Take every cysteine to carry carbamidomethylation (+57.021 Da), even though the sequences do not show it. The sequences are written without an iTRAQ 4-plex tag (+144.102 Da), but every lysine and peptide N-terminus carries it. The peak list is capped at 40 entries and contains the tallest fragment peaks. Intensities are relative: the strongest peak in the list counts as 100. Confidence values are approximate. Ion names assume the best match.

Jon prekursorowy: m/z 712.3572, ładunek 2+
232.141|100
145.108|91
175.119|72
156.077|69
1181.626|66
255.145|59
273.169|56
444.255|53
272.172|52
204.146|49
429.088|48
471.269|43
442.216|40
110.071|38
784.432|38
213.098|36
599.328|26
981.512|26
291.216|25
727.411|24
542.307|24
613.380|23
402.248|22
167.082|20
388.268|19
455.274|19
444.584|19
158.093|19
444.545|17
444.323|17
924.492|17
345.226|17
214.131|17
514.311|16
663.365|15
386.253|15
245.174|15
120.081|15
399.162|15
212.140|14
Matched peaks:
  145.108 intact tag
  158.093 y1-17
  175.119 y1
  204.146 a1
  232.141 b1
  255.145 y2-17
  272.172 y2
  345.226 b2
  402.248 b3
  471.269 b4-98
  542.307 b5-98
  599.328 b6-98
  663.365 p-98^2+
  727.411 y7
  784.432 y8
  924.492 y10-98
  981.512 y11-98
Assignment: SLGS(+79.97)AGPSGTLPR
ID confidence: 0.99
PTMs: phosphorylation on S4
Formula: C54[13C]3H99N17[15N]O22P
Calculated mass: 1422.6990 Da
Mass error: +0.6 ppm
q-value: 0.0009

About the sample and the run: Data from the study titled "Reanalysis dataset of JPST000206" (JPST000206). Organism(s): Homo sapiens. Quantitative phosphoproteomics comparing a metastatic clone of the colorectal cancer cell line HCT116 with its non-metastatic parent clone. Recorded for this sample: strain: HCT116; material: cells; extract: IMAC phosphopeptide enrichment; itraq mix: metastatic clone (116, 117) and non-metastatic parent clone (114, 115). Protein cleavage by trypsin. Instrument = LTQ Orbitrap Velos.